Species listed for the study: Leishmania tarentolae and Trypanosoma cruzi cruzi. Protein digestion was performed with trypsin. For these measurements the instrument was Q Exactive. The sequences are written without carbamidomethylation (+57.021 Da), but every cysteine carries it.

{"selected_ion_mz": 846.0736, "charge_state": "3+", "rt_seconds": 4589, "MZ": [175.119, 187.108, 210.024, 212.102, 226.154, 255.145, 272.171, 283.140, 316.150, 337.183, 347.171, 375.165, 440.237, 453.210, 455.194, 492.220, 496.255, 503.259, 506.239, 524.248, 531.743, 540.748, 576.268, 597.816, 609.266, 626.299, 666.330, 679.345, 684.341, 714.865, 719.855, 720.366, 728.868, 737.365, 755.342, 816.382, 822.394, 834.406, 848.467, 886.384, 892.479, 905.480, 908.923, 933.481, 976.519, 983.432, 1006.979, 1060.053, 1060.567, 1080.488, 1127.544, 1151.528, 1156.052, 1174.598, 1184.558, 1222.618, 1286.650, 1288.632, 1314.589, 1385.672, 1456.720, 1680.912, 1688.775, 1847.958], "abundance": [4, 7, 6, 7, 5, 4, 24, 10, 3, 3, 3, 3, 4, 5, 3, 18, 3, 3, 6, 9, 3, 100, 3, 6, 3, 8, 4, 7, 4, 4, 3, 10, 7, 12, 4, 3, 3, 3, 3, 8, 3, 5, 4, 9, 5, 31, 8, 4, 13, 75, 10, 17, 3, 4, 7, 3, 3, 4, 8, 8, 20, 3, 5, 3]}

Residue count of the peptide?
25 amino acid residues.

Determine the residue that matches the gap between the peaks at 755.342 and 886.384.
The residue mass of methionine (M) is 131.040, which matches the gap of 131.042.

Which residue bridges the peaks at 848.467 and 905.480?
gap=57.013; residue=glycine (G); residue mass=57.021

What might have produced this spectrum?
APGGPGSPVKGPGYYAPPMEGEHQR - 99%

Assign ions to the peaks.
  175.119 y1
  212.102 int. PGG
  255.145 a4
  283.140 b4
  375.165 int. GPGY
  440.237 y3
  453.210 int. PGGPGS
  455.194 int. GYYA
  492.220 y8(2+)
  506.239 b7-18
  524.248 b7
  531.743 y9-18(2+)
  540.748 y9(2+)
  576.268 y10(2+)
  609.266 y5-17
  626.299 y5
  684.341 b15-18(2+)
  719.855 b16-18(2+)
  720.366 b9
  728.868 b16(2+)
  755.342 y6
  822.394 y24(3+)
  848.467 b10
  886.384 y7
  905.480 b11
  908.923 y16(2+)
  983.432 y8
  1006.979 y18(2+)
  1080.488 y9
  1127.544 y21(2+)
  1151.528 y10
  1156.052 y22(2+)
  1184.558 y23(2+)
  1222.618 b14
  1314.589 y11
  1385.672 b15
  1456.720 b16